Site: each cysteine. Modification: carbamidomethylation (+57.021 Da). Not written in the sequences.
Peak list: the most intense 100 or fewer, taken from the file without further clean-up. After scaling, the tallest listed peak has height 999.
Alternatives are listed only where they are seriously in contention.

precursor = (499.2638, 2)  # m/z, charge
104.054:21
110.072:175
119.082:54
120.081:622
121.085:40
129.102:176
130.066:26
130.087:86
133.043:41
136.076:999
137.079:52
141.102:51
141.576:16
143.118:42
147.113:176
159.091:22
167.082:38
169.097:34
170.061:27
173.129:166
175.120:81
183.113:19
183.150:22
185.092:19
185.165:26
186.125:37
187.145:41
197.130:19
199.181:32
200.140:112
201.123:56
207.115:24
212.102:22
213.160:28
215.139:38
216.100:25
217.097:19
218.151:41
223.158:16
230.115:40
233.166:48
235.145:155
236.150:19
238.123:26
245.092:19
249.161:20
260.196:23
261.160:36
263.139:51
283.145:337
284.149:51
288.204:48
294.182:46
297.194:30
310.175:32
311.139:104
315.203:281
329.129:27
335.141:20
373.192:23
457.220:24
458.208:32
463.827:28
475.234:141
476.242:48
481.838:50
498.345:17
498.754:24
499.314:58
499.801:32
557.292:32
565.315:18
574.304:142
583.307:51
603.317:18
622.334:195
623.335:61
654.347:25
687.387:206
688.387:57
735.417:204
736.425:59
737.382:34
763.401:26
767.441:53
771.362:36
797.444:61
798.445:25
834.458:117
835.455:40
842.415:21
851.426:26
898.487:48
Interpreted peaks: Imm-Y = 136.076 | Imm-F = 120.081 | a(2) = 283.145 | y(3) = 315.203 | y(6) = 687.387 | y(1)-H2O = 129.102 | y(1) = 147.113 | y(5) = 574.304 | y(4) = 475.234 | y(7) = 834.458 | y(2)-H2O = 200.140 | b(2) = 311.139 | y(1)-NH3 = 130.087 | y(6) isotope = 688.387 | y(2)-NH3 = 201.123 | Imm-Y isotope = 137.079 | a(2) isotope = 284.149 | int. PA-CO = 141.102 | int. FI-CO = 233.166 | Imm-C(cam) = 133.043 | y(2) = 218.151 | y(7) isotope = 835.455 | Imm-F isotope = 121.085 | int. FI = 261.160 | int. PA = 169.097 | y(4)-NH3 = 458.208 | y(3)-H2O = 297.194 | int. IV = 213.160 | int. CPA = 329.129 | int. IV-CO = 185.165 | y(4) 2+ = 238.123 | int. IVC = 373.192
Hits: {"YFIVCPAK": "99%"}
Mods: only the fixed ones | Precursor error: +2.8 ppm | Bonds covered: 7 of 7 | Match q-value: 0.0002

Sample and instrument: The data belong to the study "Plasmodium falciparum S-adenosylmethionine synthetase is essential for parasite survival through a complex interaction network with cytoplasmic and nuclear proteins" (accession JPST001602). The sample: organism: Plasmodium falciparum; strain: NF54; extract: streptavidin pull-down of biotinylated proteins; method: nanoLC-MS/MS Orbitrap Exploris 480 DDA positive mode. Digested with trypsin. Fragmentation was carried out by HCD.